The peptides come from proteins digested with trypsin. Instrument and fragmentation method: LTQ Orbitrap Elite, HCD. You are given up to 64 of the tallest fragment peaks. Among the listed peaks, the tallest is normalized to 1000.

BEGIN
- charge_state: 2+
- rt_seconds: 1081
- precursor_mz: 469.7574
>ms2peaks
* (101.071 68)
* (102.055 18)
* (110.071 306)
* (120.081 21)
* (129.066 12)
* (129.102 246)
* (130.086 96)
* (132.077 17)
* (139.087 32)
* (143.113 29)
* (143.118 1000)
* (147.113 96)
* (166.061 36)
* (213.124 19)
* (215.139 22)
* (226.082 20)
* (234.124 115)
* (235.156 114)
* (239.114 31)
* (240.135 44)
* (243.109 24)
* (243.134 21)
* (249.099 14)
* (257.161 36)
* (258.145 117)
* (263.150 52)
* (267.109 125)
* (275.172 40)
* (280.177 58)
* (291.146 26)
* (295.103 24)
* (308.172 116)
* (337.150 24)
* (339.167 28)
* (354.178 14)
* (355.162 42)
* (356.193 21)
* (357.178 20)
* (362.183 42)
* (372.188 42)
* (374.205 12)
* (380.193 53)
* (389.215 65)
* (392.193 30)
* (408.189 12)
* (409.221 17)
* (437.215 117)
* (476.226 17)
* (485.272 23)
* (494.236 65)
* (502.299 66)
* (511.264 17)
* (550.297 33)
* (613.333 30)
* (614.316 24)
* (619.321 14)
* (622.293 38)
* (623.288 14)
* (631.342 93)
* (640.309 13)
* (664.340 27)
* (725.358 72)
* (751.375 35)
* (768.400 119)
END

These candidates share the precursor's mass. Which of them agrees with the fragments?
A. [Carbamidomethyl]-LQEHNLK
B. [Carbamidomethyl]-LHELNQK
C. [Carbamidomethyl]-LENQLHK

Selected: B, [Carbamidomethyl]-LHELNQK.

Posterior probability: 85%
Ions assigned:
143.118  a1
110.071  H immonium
129.102  y1-H2O
267.109  HE internal
768.400  y6
437.215  b3
258.145  y2-NH3
308.172  b2
130.086  y1-NH3
147.113  y1
631.342  y5
101.071  Q immonium
502.299  y4
389.215  y3
494.236  HELN internal
280.177  a2
380.193  HEL internal
372.188  y3-NH3
362.183  HEL-H2O internal
275.172  y2
257.161  y2-H2O
751.375  y6-NH3
550.297  b4
239.114  HE-CO internal
613.333  y5-H2O
339.167  ELN-H2O internal
664.340  b5
614.316  y5-NH3
243.109  NQ internal
485.272  y4-NH3
215.139  EL-CO internal
356.193  LNQ internal
243.134  EL internal
357.178  ELN internal
102.055  E immonium
409.221  a3
249.099  HE-H2O internal